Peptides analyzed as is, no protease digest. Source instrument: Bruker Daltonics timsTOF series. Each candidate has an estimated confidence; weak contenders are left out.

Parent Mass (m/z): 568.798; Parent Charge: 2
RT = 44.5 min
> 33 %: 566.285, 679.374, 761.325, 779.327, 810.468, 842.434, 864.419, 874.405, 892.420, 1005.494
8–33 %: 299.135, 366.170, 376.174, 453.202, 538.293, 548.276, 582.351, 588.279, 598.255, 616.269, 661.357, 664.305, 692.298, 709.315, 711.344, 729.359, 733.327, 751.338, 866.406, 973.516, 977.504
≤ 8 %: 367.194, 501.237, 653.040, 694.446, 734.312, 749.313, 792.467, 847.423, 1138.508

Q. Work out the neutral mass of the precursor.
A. 1135.581 Da; that is (m/z − 1.00728) times 2.

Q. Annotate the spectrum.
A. a2 (299.135), int LDH (366.170), int LDHS (453.202), y5 (582.351), a5 (664.305), y6-H2O (679.374), b5 (692.298), a6 (751.338), b6-H2O (761.325), b6 (779.327), y7-H2O (792.467), y7 (810.468), a7 (864.419), b7-H2O (874.405), b7 (892.420), y8 (973.516), a8 (977.504), b8 (1005.494)

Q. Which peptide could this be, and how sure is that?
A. YYLDHSILL - 99%

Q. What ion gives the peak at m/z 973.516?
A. Ion y8 is the peak at m/z 973.516: the last 8 residues (YLDHSILL), charge 1+.

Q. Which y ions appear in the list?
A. y5, y7 and y8.